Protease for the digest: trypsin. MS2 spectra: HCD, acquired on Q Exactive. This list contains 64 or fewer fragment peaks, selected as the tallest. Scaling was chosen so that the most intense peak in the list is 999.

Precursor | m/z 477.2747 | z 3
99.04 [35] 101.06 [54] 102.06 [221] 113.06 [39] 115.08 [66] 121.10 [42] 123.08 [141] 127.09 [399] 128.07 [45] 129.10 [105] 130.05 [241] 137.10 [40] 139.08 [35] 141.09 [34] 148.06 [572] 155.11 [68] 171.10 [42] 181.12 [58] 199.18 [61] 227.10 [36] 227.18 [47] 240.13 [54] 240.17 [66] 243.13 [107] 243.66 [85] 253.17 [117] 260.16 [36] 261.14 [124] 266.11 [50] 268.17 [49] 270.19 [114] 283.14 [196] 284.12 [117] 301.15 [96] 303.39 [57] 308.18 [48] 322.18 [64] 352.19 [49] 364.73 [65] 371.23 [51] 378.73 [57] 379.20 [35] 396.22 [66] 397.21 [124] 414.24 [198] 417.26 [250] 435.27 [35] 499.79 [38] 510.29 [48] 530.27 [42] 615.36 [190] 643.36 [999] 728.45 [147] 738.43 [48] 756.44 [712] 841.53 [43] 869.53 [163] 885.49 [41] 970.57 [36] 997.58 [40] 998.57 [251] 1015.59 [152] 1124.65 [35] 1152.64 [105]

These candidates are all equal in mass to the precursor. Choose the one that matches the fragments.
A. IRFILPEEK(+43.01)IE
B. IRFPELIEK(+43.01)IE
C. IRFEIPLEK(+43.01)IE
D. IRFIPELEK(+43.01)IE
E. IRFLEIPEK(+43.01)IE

Option: B; peptide: IRFPELIEK(+43.01)IE. Matching the b and y ions to the spectrum gives 8 for A, 12 for B, 10 for C, 10 for D and 8 for E.

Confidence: 90%
Peak labels: 643.36 b5, 756.44 b6, 148.06 y1, 127.09 b2-NH3²⁺, 998.57 b8, 417.26 b3, 130.05 y1-H2O, 102.06 E immonium, 414.24 y3-H2O, 283.14 internal-EK(+43.01)-H2O, 615.36 a5, 869.53 b7, 728.45 a6, 261.14 y2, 253.17 b2-NH3, 270.19 b2, 243.13 y2-H2O, 1152.64 b9-NH3, 301.15 internal-EK(+43.01), 322.18 b5²⁺, 199.18 internal-LI-CO, 378.73 b6²⁺, 738.43 b6-H2O, 227.18 internal-LI, 841.53 a7, 530.27 internal-RFPE, 499.79 b8²⁺, 227.10 internal-PE, 970.57 a8, 435.27 b7²⁺